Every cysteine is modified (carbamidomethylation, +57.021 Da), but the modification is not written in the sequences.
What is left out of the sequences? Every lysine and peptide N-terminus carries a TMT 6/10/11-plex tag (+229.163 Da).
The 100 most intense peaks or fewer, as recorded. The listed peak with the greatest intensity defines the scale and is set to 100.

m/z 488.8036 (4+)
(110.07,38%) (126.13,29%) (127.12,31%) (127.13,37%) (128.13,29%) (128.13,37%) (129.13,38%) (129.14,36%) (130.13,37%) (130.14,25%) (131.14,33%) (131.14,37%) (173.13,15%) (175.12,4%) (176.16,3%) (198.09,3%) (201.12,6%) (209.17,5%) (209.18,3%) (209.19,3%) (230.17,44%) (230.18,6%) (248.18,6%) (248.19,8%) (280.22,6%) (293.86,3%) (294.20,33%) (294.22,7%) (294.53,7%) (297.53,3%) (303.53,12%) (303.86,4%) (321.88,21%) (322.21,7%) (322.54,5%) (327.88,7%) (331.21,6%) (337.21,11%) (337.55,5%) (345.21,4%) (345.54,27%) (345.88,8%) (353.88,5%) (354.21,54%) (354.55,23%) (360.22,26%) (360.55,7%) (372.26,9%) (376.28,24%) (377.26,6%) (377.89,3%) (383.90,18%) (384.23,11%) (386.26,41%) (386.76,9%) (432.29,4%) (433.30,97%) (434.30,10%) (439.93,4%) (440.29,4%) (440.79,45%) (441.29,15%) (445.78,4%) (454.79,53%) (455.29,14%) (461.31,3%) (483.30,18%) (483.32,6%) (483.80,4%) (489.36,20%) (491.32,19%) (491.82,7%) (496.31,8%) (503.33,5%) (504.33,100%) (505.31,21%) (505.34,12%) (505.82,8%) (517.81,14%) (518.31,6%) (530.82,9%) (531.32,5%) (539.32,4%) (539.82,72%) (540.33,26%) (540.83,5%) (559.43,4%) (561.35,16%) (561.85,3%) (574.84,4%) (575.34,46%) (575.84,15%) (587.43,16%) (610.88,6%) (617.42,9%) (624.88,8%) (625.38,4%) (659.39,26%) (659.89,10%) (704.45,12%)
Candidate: KPSHTS[Dehydrated]AVSIAGK
Assignment confidence: fair, 75%
Alternative assignments: KPSHT[Dehydrated]SAVSIAGK [speculative, 15%]
Measured neutral mass: 1951.185 Da
Fragment ions (best match):
110.07  imm(H)
126.13  reporter ion
127.12  reporter ion
127.13  reporter ion
128.13  reporter ion
128.13  reporter ion
129.13  reporter ion
129.14  reporter ion
130.13  reporter ion
130.14  reporter ion
131.14  reporter ion
131.14  reporter ion
173.13  int(SI-28)
201.12  int(SI)
230.17  cleaved tag
294.22  b(1)^2
303.53  b(4)^3
303.86  b(4)^3 13C
337.21  b(5)^3
337.55  b(5)^3 13C
360.22  b(6)^3
360.55  b(6)^3 13C
376.28  y(1)
377.26  b(3)-18^2
383.90  b(7)^3
384.23  b(7)^3 13C
386.26  b(3)^2
386.76  b(3)^2 13C
433.30  y(2)
434.30  y(2) 13C
445.78  b(4)-18^2
454.79  b(4)^2
455.29  b(4)^2 13C
496.31  b(5)-18^2
504.33  y(3)
505.31  b(5)^2
505.34  y(3) 13C
505.82  b(5)^2 13C
530.82  b(6)-18^2
531.32  b(6)-18^2 13C
539.82  b(6)^2
540.33  b(6)^2 13C
540.83  b(6)^2 13C2
559.43  a(1)
575.34  b(7)^2
575.84  b(7)^2 13C
587.43  b(1)
617.42  y(4)
624.88  b(8)^2
625.38  b(8)^2 13C
659.39  b(9)-18^2
659.89  b(9)-18^2 13C
704.45  y(5)

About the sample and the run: The sample under study is from Homo sapiens. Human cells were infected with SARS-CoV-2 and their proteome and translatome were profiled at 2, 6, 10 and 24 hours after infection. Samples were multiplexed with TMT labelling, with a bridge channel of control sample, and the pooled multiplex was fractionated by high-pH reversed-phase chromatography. Sample details: run type: fraction series; material: cells; fraction: 8. The protein sample was treated with trypsin for digestion. Tandem mass spectra were obtained on Q Exactive HF by means of HCD fragmentation.